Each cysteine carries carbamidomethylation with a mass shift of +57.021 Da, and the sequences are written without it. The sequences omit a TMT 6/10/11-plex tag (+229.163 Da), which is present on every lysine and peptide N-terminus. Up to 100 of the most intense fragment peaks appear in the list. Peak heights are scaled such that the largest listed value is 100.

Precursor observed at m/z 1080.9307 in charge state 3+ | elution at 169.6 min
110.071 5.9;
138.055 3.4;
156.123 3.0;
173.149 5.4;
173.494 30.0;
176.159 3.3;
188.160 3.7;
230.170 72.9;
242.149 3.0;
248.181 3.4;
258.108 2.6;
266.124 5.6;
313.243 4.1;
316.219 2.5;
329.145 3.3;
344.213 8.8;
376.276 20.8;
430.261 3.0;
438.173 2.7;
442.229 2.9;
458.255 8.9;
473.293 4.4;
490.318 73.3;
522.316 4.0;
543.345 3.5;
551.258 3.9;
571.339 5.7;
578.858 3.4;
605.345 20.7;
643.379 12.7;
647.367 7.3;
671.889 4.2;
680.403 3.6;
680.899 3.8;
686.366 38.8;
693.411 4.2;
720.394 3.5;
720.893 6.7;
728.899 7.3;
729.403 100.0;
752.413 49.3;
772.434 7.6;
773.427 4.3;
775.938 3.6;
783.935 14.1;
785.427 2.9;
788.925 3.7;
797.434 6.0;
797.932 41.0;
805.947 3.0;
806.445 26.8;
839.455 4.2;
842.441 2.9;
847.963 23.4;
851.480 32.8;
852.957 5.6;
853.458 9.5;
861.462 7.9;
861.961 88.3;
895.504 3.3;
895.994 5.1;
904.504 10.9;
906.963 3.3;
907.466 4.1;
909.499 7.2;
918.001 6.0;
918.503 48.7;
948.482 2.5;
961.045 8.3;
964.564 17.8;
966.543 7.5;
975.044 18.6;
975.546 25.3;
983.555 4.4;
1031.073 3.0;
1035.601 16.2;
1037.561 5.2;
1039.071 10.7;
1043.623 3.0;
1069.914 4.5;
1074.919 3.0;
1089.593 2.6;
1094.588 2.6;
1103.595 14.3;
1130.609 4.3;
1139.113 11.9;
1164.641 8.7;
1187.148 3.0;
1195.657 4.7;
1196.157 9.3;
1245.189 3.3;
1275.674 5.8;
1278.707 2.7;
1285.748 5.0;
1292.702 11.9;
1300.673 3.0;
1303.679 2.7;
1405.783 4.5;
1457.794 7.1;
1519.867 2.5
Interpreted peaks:
m/z 376.276: y1 +K
m/z 490.318: y2 +N
m/z 605.345: y3 +D
m/z 752.413: y4 +F
m/z 851.480: y5 +V
m/z 964.564: y6 +L
m/z 1035.601: y7 +A
m/z 1164.641: y8 +E
m/z 1292.702: y9 +Q
m/z 1405.783: y10 +I
m/z 344.213: b1 +N
m/z 458.255: b2 +N
m/z 571.339: b3 +I
m/z 686.366: b4 +D
m/z 1043.623: b5 +K
m/z 522.316: b5^2+
m/z 578.858: b6^2+ +L
m/z 1285.748: b7 +E
m/z 643.379: b7^2+
m/z 671.889: b8^2+ +G
m/z 1457.794: b9 +D
m/z 729.403: b9^2+
m/z 797.932: b10^2+ +H
m/z 861.961: b11^2+ +Q
m/z 918.503: b12^2+ +L
m/z 975.044: b13^2+ +I
m/z 1039.071: b14^2+ +Q
m/z 1103.595: b15^2+ +E
m/z 1139.113: b16^2+ +A
m/z 1195.657: b17^2+ +L
m/z 1245.189: b18^2+ +V
m/z 473.293: y2-NH3
m/z 1275.674: y9-NH3
m/z 720.394: b9-H2O^2+
m/z 720.893: b9-NH3^2+
m/z 788.925: b10-H2O^2+
m/z 852.957: b11-H2O^2+
m/z 909.499: b12-H2O^2+
m/z 1094.588: b15-H2O^2+
m/z 1130.609: b16-NH3^2+
m/z 1187.148: b17-NH3^2+
m/z 316.219: a1
m/z 430.261: a2
m/z 543.345: a3
m/z 1074.919: p-H2O^3+
m/z 242.149: int QL
m/z 258.108: int QE
m/z 266.124: int HQ
m/z 329.145: int QEA
m/z 438.173: int GDHQ
m/z 442.229: int IQEA
m/z 110.071: immonium H
m/z 230.170: intact tag
m/z 853.458: b11-H2O^2+ isotope
m/z 975.546: b13^2+ isotope
m/z 1196.157: b17^2+ isotope
Likeliest peptide: NNIDKLEGDHQLIQEALVFDNK [confident]
Molecular formula: C135[13C]12H237N34[15N]3O44 | Calculated mass: 3239.7759 Da | Precursor mass error: -1.7 ppm | Intensity explained: 77% | Cleavages seen: 21 of 21 | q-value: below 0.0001 | Organism: Sus scrofa | Measured neutral mass: 3239.770 Da | Order not shown by the fragments: none

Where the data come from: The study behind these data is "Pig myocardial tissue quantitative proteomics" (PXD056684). The biological material was derived from Sus scrofa domesticus. Experimental condition: strain: Large White; material: myocardial tissue. Proteins were proteolysed with trypsin. Instrument = Orbitrap Fusion; fragmentation = HCD.